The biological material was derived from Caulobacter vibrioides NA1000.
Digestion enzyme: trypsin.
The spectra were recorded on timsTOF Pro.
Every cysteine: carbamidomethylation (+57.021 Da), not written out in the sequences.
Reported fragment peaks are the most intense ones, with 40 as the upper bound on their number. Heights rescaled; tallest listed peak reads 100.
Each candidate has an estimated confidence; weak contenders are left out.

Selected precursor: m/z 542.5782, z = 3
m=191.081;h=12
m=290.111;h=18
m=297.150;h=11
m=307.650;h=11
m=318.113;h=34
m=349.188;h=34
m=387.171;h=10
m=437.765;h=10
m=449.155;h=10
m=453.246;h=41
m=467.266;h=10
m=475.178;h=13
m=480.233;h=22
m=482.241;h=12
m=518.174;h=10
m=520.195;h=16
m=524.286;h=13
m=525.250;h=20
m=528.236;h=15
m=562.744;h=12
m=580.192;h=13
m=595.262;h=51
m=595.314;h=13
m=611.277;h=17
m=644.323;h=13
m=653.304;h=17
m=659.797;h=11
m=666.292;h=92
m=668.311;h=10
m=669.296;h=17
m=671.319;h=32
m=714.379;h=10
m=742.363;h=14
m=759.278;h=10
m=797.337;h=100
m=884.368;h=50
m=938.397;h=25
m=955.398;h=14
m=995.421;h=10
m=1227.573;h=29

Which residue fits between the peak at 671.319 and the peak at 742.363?
Gap: 71.044 | Match: alanine (A) | Residue mass: 71.037

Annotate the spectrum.
797.34  y7
666.29  y6
595.26  y5
884.37  y8
453.25  internal-PVGAGA
349.19  y3
318.11  internal-MAD
671.32  b8
480.23  y4
525.25  b6-H2O
611.28  y13-H2O++
653.30  b8-H2O
955.40  y9
742.36  b9
659.80  y14-H2O++
449.16  internal-MADM
387.17  b4

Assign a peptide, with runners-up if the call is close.
SMAPVGAGASMADMMAK
Reliability: near certain

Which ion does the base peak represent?
The m/z 797.337 peak is y7, meaning the last 7 residues (MADMMAK), charge 1+.

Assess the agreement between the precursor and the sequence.
m/z (calc) = 542.5767; error = +2.8 ppm.

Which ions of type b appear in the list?
b4, b8 and b9.